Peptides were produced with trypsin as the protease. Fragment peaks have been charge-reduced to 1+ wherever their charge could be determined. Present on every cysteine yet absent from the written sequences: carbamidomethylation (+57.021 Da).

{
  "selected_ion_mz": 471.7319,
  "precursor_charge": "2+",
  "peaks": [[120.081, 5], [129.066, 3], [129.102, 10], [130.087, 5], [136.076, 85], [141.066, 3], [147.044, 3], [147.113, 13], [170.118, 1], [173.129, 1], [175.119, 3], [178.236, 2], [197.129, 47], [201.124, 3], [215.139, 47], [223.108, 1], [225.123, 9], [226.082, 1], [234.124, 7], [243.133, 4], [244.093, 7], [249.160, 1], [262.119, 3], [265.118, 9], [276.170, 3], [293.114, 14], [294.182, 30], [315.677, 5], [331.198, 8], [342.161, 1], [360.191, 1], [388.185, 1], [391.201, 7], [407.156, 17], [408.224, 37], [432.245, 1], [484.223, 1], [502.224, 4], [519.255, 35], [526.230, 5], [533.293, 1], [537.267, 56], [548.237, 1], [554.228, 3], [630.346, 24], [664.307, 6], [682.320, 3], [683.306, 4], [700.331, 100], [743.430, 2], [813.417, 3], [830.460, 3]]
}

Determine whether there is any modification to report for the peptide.
No modification to report.

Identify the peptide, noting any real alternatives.
1. ELYENFK (near certain)

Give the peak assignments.
147.11: y1, 294.18: y2, 408.22: y3, 537.27: y4, 700.33: y5, 813.42: y6, 243.13: b2, 129.10: y1-H2O, 130.09: y1-NH3, 276.17: y2-H2O, 391.20: y3-NH3, 519.26: y4-H2O, 682.32: y5-H2O, 683.31: y5-NH3, 342.16: y5-NH3²⁺, 225.12: b2-H2O, 388.19: b3-H2O, 215.14: a2, 226.08: internal EN-H2O, 234.12: internal NF-CO, 244.09: internal EN, 262.12: internal NF, 265.12: internal YE-CO, 293.11: internal YE, 407.16: internal YEN, 554.23: internal YENF, 120.08: F immonium, 136.08: Y immonium

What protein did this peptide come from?
KIF-binding protein (LOC118265266, A0A9R0CYR9, Spodoptera frugiperda), residues 149 to 155; the same sequence is also encoded elsewhere (other genes: 2).